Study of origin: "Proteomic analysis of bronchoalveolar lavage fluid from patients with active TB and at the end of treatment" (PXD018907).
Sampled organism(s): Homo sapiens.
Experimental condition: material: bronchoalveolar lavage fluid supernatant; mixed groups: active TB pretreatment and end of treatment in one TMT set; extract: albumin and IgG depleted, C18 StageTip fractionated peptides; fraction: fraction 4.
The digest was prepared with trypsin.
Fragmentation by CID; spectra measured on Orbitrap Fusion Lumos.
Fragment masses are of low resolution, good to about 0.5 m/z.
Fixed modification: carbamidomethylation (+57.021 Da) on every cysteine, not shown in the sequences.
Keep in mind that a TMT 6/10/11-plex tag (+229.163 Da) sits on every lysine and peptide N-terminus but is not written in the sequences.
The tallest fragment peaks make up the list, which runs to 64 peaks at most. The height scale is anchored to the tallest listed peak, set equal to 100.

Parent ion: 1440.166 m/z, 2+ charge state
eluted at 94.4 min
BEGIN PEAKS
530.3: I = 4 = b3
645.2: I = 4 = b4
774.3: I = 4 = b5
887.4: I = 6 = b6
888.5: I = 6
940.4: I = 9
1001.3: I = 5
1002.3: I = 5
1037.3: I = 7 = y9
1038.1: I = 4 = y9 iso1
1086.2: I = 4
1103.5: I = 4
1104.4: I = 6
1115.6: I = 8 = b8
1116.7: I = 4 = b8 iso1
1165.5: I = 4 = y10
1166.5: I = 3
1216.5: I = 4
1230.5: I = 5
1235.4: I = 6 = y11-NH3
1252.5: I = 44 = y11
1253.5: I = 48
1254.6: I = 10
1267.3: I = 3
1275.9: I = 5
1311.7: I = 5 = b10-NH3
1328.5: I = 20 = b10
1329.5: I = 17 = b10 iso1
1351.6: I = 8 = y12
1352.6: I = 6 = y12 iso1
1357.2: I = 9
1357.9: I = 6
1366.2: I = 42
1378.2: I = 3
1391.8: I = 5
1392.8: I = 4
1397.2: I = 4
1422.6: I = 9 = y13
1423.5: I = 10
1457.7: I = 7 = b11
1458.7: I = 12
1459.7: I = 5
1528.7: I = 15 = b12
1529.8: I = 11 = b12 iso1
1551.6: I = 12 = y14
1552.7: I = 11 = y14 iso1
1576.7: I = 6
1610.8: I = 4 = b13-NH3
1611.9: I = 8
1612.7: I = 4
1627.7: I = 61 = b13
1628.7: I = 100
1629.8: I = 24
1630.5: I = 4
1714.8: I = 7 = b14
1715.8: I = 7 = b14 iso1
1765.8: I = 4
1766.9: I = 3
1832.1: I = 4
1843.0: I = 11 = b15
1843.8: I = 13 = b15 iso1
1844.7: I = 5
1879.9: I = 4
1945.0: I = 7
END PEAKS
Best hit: NSVDELNNNVEAVSQTSSSSFQYM
P(correct): 99%
Formula: C117[13C]4H188N31[15N]O47S; Intensity explained: 45%; Backbone bonds with an ion: 11 of 23; Protein match: Fibrinogen beta chain (FGB, P02675); Taxon: Homo sapiens; Peptide ends: one end was not made by the enzyme; Residues whose order the peaks leave open: N1-V3, N9-V10, T16-M24